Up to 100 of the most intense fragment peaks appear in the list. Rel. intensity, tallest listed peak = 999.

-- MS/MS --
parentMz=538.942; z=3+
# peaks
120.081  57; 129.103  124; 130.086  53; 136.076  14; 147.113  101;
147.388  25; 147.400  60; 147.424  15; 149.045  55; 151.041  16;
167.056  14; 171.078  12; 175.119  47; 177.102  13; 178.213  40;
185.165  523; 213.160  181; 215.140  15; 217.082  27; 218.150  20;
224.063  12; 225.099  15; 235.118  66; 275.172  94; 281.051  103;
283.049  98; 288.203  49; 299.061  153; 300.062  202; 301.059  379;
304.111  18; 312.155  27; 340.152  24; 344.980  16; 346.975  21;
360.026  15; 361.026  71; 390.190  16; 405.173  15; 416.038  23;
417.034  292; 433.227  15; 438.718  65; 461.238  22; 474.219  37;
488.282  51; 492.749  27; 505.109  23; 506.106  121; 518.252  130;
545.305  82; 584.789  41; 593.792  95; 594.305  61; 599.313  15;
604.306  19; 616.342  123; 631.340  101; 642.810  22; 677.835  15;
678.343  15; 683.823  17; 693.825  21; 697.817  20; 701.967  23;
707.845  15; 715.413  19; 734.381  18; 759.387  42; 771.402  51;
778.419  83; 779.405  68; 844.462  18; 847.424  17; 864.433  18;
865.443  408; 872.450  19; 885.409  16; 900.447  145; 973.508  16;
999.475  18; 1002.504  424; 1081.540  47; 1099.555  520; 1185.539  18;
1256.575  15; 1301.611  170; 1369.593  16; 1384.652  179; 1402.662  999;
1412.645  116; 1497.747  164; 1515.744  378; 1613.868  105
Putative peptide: VLTDSPHSFLGGEGAK, very high, 99%
PTMs: none | Chemical formula: C71H111N19O24 | Theoretical neutral mass: 1613.8049 Da | Share of listed intensity explained: 61% | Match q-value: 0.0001 | From protein: Probable isoaspartyl peptidase/L-asparaginase GA20639 isoform X1 (LOC113491893, A0A7E5V9E1) | Position in protein: 190-205 | Residues whose order the peaks leave open: G12-E13
What each peak is: 1402.662: y14+, 185.165: a2+, 1099.555: y11+, 1002.504: y10+, 865.443: y9+, 1515.744: y15+, 213.160: b2+, 1384.652: y14-H2O+, 1301.611: y13+, 1497.747: y15-H2O+, 518.252: y6+, 129.103: y1-H2O+, 147.113: y1+, 631.340: y7+, 593.792: y12++, 275.172: y3+, 778.419: y8+, 235.118: internal PH, 120.081: imm F, 130.086: y1-NH3+, 1081.540: y11-H2O+, 584.789: y12-H2O++, 492.749: b9++, 217.082: internal TD, 461.238: y5+, 218.150: y2+, 847.424: y9-H2O+, 215.140: internal LT, 225.099: internal HS, 433.227: y9++

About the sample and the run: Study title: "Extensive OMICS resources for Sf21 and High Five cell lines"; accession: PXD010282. Species in the dataset: Spodoptera frugiperda and Trichoplusia ni. The sample: strain: High Five; material: cells; extract: tryptic peptides, high pH reversed-phase prefractionated; method: MaxQuant Andromeda peak list, HCD FTMS. For digestion, trypsin was used. Fragment peaks have been charge-reduced to 1+ wherever their charge could be determined.